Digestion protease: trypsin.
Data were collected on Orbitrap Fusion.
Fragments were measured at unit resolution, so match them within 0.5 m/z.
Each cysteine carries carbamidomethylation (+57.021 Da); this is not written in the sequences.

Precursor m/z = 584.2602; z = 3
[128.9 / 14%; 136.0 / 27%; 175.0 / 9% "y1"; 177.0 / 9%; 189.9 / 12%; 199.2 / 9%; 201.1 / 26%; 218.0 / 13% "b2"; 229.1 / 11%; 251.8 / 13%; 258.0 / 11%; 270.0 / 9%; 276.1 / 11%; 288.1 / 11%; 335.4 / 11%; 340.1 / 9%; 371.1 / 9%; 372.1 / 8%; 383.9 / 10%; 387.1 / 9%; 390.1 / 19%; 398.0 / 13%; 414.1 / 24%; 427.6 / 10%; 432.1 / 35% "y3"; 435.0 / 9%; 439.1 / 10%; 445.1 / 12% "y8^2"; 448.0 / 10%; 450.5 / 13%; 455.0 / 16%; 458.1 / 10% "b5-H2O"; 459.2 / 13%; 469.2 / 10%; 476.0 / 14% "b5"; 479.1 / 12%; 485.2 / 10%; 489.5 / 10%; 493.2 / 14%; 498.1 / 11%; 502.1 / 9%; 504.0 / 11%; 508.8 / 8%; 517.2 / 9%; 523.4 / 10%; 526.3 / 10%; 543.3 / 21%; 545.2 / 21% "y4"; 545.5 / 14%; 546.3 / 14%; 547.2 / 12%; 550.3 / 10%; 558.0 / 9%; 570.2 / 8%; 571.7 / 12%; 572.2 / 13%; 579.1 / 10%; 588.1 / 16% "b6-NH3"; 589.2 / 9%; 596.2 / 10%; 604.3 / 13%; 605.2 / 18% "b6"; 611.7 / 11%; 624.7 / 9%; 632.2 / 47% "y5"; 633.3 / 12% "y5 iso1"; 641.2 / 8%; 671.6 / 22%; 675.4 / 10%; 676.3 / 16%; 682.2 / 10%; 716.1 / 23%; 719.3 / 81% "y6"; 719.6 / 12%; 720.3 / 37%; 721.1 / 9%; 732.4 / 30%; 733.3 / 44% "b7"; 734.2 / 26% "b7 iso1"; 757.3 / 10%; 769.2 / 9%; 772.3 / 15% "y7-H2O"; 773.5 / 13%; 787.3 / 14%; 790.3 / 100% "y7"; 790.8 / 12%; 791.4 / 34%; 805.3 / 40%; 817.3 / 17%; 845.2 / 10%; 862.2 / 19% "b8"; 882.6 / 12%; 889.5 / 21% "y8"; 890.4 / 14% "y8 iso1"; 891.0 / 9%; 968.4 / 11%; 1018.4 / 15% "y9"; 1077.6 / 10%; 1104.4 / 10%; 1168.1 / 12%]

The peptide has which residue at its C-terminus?
R, arginine.

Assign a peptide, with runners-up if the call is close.
- GCGSNEQEVASSIQER, probability 99%

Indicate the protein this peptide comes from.
FeMo cofactor biosynthesis protein NifB (Tery_4133, Q10X83), residues 34 to 49.

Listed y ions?
y1, y3, y4, y5, y6, y7, y8 and y9.

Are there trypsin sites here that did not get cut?
None were missed.

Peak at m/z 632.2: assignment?
The annotation at m/z 632.2 is y5, which stands for the last 5 residues (SIQER), charge 1+.